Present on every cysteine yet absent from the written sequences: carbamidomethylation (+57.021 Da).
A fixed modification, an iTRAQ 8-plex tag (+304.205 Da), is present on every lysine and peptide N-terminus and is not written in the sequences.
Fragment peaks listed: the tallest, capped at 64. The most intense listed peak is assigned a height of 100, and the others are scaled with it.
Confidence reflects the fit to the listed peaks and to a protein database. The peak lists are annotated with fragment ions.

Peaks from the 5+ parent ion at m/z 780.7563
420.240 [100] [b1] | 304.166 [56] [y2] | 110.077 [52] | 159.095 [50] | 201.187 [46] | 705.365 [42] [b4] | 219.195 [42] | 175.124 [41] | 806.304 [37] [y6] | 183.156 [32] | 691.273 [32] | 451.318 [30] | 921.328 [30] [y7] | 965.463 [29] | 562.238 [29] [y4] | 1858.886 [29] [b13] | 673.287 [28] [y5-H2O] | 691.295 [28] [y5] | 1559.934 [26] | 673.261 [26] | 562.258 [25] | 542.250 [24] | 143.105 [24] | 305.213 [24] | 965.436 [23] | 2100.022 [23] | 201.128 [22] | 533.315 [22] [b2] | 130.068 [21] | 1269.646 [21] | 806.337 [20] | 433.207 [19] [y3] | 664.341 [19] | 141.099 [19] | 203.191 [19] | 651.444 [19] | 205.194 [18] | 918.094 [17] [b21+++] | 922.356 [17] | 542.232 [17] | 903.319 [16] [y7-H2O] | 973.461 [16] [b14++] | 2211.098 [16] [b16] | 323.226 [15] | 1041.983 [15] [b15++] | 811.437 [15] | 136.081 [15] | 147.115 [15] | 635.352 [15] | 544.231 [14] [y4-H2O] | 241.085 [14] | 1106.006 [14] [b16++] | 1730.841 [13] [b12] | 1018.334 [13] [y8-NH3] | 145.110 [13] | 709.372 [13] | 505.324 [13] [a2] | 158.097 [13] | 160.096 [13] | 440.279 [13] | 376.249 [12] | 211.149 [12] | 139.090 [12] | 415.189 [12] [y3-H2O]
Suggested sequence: DIGDWEDTQRPLQSHQPLSEDLNDDEEEER
Confidence in the match: highly likely
Modified residues: only the fixed ones
Chemical formula: C155[13C]7H247N46[15N]O65
Precursor mass error: -5.7 ppm
Intensity explained: 38%
Backbone bonds with an ion: 15 of 29
Observed mass: 3898.745 Da

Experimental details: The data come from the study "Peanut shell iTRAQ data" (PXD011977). The biological source of the sample is Arachis hypogaea. The sample: run type: fraction series; material: shell; extract: high-pH reversed-phase peptide fraction; itraq channels: mixed treatment conditions. Digested with trypsin. The instrument in this experiment was TripleTOF 5600.